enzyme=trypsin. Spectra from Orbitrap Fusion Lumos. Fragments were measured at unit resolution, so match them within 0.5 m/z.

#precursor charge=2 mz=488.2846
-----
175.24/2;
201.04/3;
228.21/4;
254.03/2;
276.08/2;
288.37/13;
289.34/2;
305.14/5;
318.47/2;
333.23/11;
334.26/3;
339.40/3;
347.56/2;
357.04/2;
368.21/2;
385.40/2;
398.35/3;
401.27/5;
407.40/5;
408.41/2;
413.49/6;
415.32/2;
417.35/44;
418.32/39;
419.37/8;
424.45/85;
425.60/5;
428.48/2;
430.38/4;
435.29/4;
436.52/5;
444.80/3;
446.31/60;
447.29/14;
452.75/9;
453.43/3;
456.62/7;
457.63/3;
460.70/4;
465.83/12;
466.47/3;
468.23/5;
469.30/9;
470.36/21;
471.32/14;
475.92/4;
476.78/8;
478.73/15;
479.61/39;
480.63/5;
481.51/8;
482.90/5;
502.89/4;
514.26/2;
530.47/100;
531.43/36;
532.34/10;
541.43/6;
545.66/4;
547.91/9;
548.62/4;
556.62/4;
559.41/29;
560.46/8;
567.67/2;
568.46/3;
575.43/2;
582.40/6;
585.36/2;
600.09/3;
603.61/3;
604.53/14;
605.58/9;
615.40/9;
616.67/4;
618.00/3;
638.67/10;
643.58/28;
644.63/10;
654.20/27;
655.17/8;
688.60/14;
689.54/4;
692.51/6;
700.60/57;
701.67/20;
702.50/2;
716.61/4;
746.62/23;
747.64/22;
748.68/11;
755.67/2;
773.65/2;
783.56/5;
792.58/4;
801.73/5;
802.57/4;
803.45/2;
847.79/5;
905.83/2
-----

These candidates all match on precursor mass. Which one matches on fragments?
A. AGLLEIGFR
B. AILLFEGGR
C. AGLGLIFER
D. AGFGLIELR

Answer: D

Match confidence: 0.99
What each peak is: y1 175.24 | y2 288.37 | b4 333.23 | y3 417.35 | y7 2+ 424.45 | b5 446.31 | b5 13C 447.29 | parent-H2O 2+ 479.61 | y4 530.47 | y4 13C 531.43 | b6-H2O 541.43 | b6 559.41 | b6 13C 560.46 | y5 643.58 | y5 13C 644.63 | b7 688.60 | b7 13C 689.54 | y6 700.60 | y6 13C 701.67 | b8-H2O 783.56